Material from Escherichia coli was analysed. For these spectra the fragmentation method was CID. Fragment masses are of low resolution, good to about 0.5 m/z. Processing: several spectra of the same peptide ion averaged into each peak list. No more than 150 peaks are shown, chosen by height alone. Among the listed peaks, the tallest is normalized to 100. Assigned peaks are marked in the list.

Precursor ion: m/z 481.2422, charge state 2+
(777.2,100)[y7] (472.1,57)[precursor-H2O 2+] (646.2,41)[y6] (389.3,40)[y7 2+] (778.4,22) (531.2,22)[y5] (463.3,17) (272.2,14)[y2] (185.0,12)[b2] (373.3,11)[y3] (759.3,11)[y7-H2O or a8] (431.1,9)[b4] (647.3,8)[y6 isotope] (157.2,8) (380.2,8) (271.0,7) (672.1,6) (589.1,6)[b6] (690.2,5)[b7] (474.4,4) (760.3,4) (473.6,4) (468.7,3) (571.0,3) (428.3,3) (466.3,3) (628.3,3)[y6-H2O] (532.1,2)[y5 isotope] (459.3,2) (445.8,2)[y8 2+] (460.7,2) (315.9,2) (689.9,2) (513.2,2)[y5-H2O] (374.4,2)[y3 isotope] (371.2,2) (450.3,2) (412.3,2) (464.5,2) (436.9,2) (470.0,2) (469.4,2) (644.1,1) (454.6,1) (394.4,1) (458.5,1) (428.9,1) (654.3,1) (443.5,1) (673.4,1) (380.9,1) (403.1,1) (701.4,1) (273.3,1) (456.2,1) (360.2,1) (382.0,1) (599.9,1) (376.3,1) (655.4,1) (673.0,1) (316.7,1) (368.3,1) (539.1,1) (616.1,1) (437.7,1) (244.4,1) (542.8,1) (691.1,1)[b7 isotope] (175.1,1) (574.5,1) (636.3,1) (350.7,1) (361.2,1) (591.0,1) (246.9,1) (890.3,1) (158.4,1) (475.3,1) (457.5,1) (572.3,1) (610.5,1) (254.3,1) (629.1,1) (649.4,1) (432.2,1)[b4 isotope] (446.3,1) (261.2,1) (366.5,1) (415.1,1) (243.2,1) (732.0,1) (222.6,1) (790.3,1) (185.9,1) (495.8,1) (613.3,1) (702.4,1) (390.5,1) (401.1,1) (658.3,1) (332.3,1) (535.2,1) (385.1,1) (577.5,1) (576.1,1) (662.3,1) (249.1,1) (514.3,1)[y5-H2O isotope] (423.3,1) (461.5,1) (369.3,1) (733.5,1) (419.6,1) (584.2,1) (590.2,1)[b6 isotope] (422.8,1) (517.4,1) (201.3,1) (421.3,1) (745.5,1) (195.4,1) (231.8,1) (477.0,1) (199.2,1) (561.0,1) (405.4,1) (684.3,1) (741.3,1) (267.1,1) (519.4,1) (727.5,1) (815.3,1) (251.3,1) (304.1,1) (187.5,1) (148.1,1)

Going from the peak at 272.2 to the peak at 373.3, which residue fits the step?
Subtraction gives 101.1, which matches the residue mass of threonine (T) (101.0).

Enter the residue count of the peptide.
Residues: 9.

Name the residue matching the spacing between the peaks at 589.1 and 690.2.
A difference of 101.1 is observed; it matches threonine (T), residue mass 101.0.

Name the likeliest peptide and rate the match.
1. AIMDGTTPR, probability 0.99